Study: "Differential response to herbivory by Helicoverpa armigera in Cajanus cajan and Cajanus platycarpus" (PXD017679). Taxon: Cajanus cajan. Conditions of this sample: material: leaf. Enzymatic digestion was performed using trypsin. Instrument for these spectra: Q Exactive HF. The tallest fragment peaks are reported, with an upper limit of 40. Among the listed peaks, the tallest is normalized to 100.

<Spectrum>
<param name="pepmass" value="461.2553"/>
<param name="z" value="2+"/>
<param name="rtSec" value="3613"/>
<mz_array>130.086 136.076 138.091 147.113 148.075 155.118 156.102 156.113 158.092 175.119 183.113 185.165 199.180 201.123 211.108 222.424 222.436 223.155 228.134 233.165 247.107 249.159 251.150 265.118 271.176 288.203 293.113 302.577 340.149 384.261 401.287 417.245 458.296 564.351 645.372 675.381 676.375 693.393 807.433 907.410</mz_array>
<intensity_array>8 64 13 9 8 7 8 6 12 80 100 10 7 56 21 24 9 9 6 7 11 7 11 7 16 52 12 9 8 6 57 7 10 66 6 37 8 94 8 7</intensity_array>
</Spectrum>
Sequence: EVEYILR
Match confidence: weak
Alternatives: EVYEILR (very weak)
Two adjacent residues could be the other way round.
Explained peaks for the leading candidate: y1 at 175.119 | y2 at 288.203 | y3 at 401.287 | y4 at 564.351 | y5 at 693.393 | y1-NH3 at 158.092 | y2-NH3 at 271.176 | y3-NH3 at 384.261 | y5-H2O at 675.381 | b2-H2O at 211.108 | b3-H2O at 340.149 | a2 at 201.123 | int(EY-CO) at 265.118 | int(EY) at 293.113 | Imm-Y at 136.076